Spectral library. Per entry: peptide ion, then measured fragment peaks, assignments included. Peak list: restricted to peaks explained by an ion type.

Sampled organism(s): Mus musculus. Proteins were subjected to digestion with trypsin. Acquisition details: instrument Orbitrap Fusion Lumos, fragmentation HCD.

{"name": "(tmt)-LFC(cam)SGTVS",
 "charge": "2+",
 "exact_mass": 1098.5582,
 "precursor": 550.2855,
 "peaks": [[877.4424, 100, "b_6-H2O+"], [490.3223, 74, "b_2+"], [794.4056, 73, "b_5+"], [650.3527, 61, "b_3+"], [343.2540, 57, "b_1+"], [230.1699, 53, "cleaved tag"], [867.4585, 48, "a_6+"], [737.3842, 40, "b_4+"], [895.4539, 39, "b_6+"], [622.3574, 19, "a_3+"], [315.2589, 17, "a_1+"], [205.1179, 15, "y_2+"], [709.3890, 14, "a_4+"], [120.0809, 11, "immonium F"], [173.1282, 10, "int TV-CO"], [766.4106, 10, "a_5+"], [462.3274, 8, "a_2+"], [133.0430, 7, "immonium C(cam)"], [719.3727, 6, "b_4-H2O+"], [776.3948, 5, "b_5-H2O+"], [201.1230, 5, "int TV"], [308.1058, 4, "int FC(cam)"]]}
Posterior probability: 99%

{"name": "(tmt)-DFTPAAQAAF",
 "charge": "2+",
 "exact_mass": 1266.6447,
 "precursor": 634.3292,
 "peaks": [[761.4028, 100, "b_5+"], [593.3131, 87, "b_3+"], [832.4399, 52, "b_6+"], [575.3024, 24, "b_3-H2O+"], [492.2655, 17, "b_2+"], [733.4080, 16, "a_5+"], [200.1029, 14, "int AQ"], [166.0863, 13, "y_1+"], [804.4450, 11, "a_6+"], [345.1971, 10, "b_1+"], [565.3182, 9, "a_3+"], [960.4985, 8, "b_7+"], [368.1927, 6, "int PAAQ"], [237.1232, 5, "y_2+"], [240.1342, 5, "int PAA"], [169.0972, 5, "int PA"], [271.1400, 5, "int AAQ"], [230.1701, 5, "cleaved tag"], [464.2707, 5, "a_2+"], [672.3550, 3, "b_4-H2O+"], [690.3658, 3, "b_4+"], [932.5031, 2, "a_7+"], [120.0809, 2, "immonium F"], [172.1081, 2, "int AQ-CO"], [101.0712, 2, "immonium Q"], [143.0816, 2, "int AA"], [141.1024, 1, "int PA-CO"], [1031.5345, 1, "b_8+"]]}
Posterior probability: 99%

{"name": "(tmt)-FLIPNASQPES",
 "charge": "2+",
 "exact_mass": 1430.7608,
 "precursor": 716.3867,
 "peaks": [[603.4059, 100, "b_3+"], [490.3220, 84, "b_2+"], [230.1699, 45, "cleaved tag"], [227.1023, 38, "int PE"], [377.2383, 37, "b_1+"], [332.1447, 32, "y_3+"], [199.1075, 27, "int PE-CO"], [212.1027, 14, "int PN"], [217.0818, 14, "y_2-H2O+"], [462.3265, 12, "a_2+"], [814.4997, 11, "b_5+"], [575.4120, 10, "a_3+"], [325.1863, 9, "int IPN"], [349.2433, 9, "a_1+"], [972.5717, 8, "b_7+"], [283.1395, 8, "int PNA"], [314.1350, 7, "y_3-H2O+"], [885.5339, 6, "b_6+"], [954.5604, 5, "b_7-H2O+"], [209.0919, 4, "int PE-H2O"], [786.5076, 4, "a_5+"], [370.1723, 4, "int PNAS"], [235.0923, 3, "y_2+"]]}
Posterior probability: 99%

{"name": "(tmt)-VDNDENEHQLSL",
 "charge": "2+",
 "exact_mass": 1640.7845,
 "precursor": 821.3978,
 "peaks": [[1045.4623, 100, "b_7+"], [230.1700, 99, "cleaved tag"], [916.4207, 44, "b_6+"], [673.3344, 41, "b_4+"], [1017.4677, 35, "a_7+"], [802.3763, 31, "b_5+"], [591.7638, 23, "b_8++"], [444.2649, 23, "b_2+"], [110.0714, 13, "immonium H"], [329.2383, 13, "b_1+"], [655.7934, 12, "b_9++"], [1066.4716, 10, "y_9-H2O+"], [888.4228, 8, "a_6+"], [1182.5236, 7, "b_8+"], [558.3085, 6, "b_3+"], [301.2437, 5, "a_1+"]]}
Posterior probability: 99%

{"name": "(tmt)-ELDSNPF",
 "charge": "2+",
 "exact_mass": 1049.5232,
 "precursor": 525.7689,
 "peaks": [[587.3229, 100, "b_3+"], [263.1386, 94, "y_2+"], [674.3540, 51, "b_4+"], [230.1698, 48, "cleaved tag"], [788.3973, 44, "b_5+"], [359.2120, 36, "b_1+"], [760.4031, 36, "a_5+"], [472.2962, 30, "b_2+"], [656.3446, 19, "b_4-H2O+"], [646.3611, 13, "a_4+"], [120.0806, 12, "immonium F"], [444.3013, 9, "a_2+"], [331.2169, 9, "a_1+"], [770.3914, 7, "b_5-H2O+"]]}
Posterior probability: 90%